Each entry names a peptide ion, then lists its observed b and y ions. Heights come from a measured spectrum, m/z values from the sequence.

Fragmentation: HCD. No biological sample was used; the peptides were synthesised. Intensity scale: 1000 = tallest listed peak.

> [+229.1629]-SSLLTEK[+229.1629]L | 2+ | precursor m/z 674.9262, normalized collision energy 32
(489.360 500) [y2]
(517.318 500) [b3]
(609.379 1000) [b7++]
(630.402 500) [b4]
(719.450 500) [y4]

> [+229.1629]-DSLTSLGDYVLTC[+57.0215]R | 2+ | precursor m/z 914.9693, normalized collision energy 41
(175.119 400) [y1]
(335.150 130) [y2]
(345.197 710) [b1]
(432.229 640) [b2]
(436.197 140) [y3]
(545.313 420) [b3]
(549.281 150) [y4]
(646.361 360) [b4]
(648.350 100) [y5]
(733.393 440) [b5]
(811.413 1000) [y6]
(846.477 120) [b6]
(903.498 90) [b7]
(926.440 50) [y7]
(983.461 180) [y8]
(1018.525 950) [b8]
(1096.546 100) [y9]
(1181.589 270) [b9]
(1183.578 170) [y10]
(1280.657 80) [b10]
(1284.625 180) [y11]
(1393.741 20) [b11]
(1397.709 50) [y12]
(1484.741 230) [y13]

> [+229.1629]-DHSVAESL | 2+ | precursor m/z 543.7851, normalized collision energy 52
(110.071 230) [immonium H]
(132.102 280) [y1]
(219.134 160) [y2]
(334.682 20) [b4++]
(345.197 1000) [b1]
(482.256 810) [b2]
(569.288 450) [b3]
(668.357 60) [b4]
(739.394 20) [b5]

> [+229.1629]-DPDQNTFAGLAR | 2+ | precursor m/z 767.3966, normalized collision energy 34
(175.119 210) [y1]
(246.156 30) [y2]
(345.197 1000) [b1]
(359.240 10) [y3]
(416.262 50) [y4]
(487.299 50) [y5]
(557.277 380) [b3]
(595.302 30) [y11++]
(634.367 50) [y6]
(685.335 50) [b4]
(735.415 40) [y7]
(799.378 60) [b5]
(849.458 50) [y8]
(900.426 70) [b6]
(977.516 350) [y9]
(1047.495 50) [b7]
(1092.543 40) [y10]
(1118.532 50) [b8]
(1175.553 100) [b9]
(1189.596 800) [y11]
(1288.637 40) [b10]
(1359.674 30) [b11]

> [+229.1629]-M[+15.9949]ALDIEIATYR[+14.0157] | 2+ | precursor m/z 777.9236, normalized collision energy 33
(189.135 860) [y1]
(352.198 120) [y2]
(377.206 430) [b1]
(448.243 220) [b2]
(453.246 70) [y3]
(524.283 110) [y4]
(561.327 240) [b3]
(637.367 420) [y5]
(676.354 450) [b4]
(766.409 230) [y6]
(789.438 160) [b5]
(879.493 1000) [y7]
(918.480 450) [b6]
(994.520 390) [y8]
(1031.564 120) [b7]
(1102.602 90) [b8]
(1107.604 320) [y9]
(1178.642 600) [y10]
(1203.649 100) [b9]

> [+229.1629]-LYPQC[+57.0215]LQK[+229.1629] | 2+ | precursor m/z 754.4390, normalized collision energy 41
(343.254 1000) [b1]
(376.276 360) [y1]
(501.784 30) [y6++]
(504.334 260) [y2]
(506.318 530) [b2]
(583.315 10) [y7++]
(603.370 20) [b3]
(617.418 170) [y3]
(731.429 70) [b4]
(777.449 220) [y4]
(891.460 60) [b5]
(905.508 70) [y5]
(1002.560 400) [y6]
(1004.544 30) [b6]
(1132.602 20) [b7]
(1165.624 100) [y7]

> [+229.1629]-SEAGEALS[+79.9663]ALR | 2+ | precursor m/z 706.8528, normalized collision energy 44
(175.119 1000) [y1]
(288.203 80) [y2]
(317.202 250) [b1]
(446.245 360) [b2]
(517.282 180) [b3]
(574.303 300) [b4]
(703.346 590) [b5]
(774.383 350) [b6]
(887.467 40) [b7]

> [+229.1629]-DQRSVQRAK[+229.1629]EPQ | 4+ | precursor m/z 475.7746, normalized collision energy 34
(147.076 20) [y1]
(244.129 70) [y2]
(315.182 20) [b3++]
(345.197 680) [b1]
(472.262 10) [b6++]
(473.256 10) [b2]
(476.614 80) [y10+++]
(519.300 1000) [y11+++]
(543.317 20) [y7++]
(592.851 10) [y8++]
(636.367 30) [y9++]

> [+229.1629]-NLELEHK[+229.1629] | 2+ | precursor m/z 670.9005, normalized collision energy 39
(344.213 700) [b1]
(376.276 870) [y1]
(457.297 370) [b2]
(499.298 40) [y6++]
(513.335 1000) [y2]
(586.340 890) [b3]
(642.377 460) [y3]
(699.424 400) [b4]
(755.461 450) [y4]
(828.466 770) [b5]
(884.504 280) [y5]
(965.525 200) [b6]
(997.588 220) [y6]

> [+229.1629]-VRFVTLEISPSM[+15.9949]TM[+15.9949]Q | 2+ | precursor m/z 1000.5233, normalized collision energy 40
(147.076 330) [y1]
(294.112 500) [y2]
(329.239 200) [b1]
(395.159 130) [y3]
(485.340 220) [b2]
(537.829 1000) [b7++]
(542.195 20) [y4]
(594.371 360) [b8++]
(632.408 90) [b3]
(637.887 510) [b9++]
(726.280 40) [y6]
(729.930 150) [b11++]
(731.477 80) [b4]
(803.447 10) [b12++]
(832.524 100) [b5]
(945.608 140) [b6]
(1074.651 950) [b7]
(1187.735 160) [b8]
(1274.767 220) [b9]
(1458.852 50) [b11]

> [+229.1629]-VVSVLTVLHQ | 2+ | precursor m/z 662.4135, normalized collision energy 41
(147.076 180) [y1]
(284.135 540) [y2]
(329.239 330) [b1]
(397.219 60) [y3]
(428.307 310) [b2]
(496.288 10) [y4]
(515.339 590) [b3]
(614.407 1000) [b4]
(727.492 870) [b5]
(828.539 840) [b6]
(927.608 120) [b7]
(1040.692 60) [b8]

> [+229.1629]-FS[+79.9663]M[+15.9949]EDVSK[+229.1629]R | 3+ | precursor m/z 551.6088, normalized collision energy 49
(175.119 690) [y1]
(266.692 140) [y2++]
(310.208 90) [y3++]
(359.742 1000) [y4++]
(377.239 280) [b1]
(417.256 110) [y5++]
(481.777 70) [y6++]
(544.237 10) [b2]
(619.409 20) [y3]
(718.477 30) [y4]